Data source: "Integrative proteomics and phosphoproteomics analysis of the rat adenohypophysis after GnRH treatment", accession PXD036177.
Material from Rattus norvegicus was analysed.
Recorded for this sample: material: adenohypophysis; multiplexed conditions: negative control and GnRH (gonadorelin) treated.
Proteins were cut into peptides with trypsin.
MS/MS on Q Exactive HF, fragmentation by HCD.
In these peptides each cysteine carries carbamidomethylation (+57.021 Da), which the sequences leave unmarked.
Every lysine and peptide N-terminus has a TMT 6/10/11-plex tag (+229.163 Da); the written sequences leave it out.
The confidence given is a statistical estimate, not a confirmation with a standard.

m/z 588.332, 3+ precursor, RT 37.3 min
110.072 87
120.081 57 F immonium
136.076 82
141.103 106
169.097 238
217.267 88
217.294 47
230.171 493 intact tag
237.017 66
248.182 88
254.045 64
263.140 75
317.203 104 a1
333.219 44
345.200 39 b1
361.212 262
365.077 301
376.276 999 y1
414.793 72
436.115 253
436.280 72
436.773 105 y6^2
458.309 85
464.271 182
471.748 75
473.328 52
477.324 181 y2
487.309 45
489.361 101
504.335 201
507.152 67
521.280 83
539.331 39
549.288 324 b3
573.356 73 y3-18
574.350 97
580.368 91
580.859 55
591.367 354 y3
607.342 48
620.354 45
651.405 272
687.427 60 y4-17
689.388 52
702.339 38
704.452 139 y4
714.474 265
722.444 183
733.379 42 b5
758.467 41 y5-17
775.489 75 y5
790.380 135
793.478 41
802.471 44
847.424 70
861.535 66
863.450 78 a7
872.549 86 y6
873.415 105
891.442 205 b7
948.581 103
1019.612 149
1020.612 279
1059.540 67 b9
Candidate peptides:
1. DGFPSGTPALNTK	99%
Mods: only the fixed ones
Calculated mass: 1761.9667 Da
Matched intensity: 41%
Source protein: Serine/threonine-protein kinase PAK 2 (Pak2, Q64303)
Species: Rattus norvegicus
Order not fixed by the main ion series: G2-F3, P4-S5, G6-T7